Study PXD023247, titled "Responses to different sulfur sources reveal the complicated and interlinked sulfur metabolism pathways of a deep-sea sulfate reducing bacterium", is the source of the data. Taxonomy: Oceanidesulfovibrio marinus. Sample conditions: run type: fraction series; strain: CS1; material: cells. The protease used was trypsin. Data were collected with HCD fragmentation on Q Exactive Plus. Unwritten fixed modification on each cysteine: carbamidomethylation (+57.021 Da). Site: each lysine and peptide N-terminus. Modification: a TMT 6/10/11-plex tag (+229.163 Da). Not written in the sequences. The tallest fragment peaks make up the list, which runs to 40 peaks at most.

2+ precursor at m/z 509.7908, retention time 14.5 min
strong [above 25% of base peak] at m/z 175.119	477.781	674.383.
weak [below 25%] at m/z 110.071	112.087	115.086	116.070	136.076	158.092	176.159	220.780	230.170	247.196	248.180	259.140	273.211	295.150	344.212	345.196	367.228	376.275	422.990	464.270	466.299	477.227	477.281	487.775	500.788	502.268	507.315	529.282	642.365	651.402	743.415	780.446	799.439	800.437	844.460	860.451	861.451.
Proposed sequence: DPSLTTR
Confidence in the match: 0.98
Modifications: only the fixed ones
Calculated mass: 1017.5658 Da
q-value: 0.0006
Fragment ions: [(112.087, "R-NH3 immonium"), (158.092, "y1-NH3"), (175.119, "y1"), (230.170, "whole tag"), (259.140, "y2-NH3"), (345.196, "b1"), (500.788, "parent-H2O(2+)"), (529.282, "b3"), (642.365, "b4"), (674.383, "y6"), (743.415, "b5"), (844.460, "b6")]